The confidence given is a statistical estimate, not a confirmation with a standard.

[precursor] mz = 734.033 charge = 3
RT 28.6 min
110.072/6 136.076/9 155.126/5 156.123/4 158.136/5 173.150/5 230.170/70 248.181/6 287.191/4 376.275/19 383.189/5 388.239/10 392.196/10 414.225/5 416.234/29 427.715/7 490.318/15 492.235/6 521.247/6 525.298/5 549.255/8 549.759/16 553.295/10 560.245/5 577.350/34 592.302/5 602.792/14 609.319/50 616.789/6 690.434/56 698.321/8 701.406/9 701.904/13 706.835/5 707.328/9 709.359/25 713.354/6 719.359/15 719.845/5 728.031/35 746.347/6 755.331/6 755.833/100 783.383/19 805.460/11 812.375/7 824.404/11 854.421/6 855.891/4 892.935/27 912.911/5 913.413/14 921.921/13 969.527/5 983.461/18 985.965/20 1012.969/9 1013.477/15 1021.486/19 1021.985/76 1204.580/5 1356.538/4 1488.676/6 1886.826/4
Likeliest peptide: not identified
Observed mass: 2199.077 Da

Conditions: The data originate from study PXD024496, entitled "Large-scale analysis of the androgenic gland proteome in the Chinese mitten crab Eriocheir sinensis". Organism(s): Eriocheir sinensis. Experimental condition: material: androgenic gland. Proteolysis: trypsin. Recorded with HCD fragmentation (instrument: Q Exactive HF).